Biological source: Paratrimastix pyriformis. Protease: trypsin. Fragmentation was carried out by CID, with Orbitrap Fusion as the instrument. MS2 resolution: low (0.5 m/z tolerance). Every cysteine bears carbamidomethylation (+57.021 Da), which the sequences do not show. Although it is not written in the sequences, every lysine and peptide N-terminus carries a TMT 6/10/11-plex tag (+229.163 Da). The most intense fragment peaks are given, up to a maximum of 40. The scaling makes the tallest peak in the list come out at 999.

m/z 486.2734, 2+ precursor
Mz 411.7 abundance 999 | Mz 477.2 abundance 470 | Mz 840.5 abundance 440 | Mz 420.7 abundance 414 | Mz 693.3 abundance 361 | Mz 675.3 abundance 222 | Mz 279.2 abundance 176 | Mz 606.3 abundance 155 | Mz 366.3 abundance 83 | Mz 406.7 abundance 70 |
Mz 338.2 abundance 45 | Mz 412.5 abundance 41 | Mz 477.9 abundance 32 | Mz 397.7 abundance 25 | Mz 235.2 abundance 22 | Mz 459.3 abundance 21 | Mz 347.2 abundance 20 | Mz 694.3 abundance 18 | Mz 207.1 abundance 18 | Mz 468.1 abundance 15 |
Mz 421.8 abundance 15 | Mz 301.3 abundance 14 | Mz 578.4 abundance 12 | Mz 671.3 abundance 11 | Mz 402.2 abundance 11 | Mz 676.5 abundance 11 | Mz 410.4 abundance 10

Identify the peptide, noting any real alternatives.
ATGFSFL - 0.99

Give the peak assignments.
279.2 = y2; 366.3 = y3; 402.2 = b2; 459.3 = b3; 606.3 = b4; 693.3 = b5; 840.5 = b6; 675.3 = b5-18; 477.2 = p-18^2; 694.3 = b5 isotope

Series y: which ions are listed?
y2 and y3.

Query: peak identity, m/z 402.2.
The identity of the m/z 402.2 peak is b2: the first 2 residues (AT), charge 1+.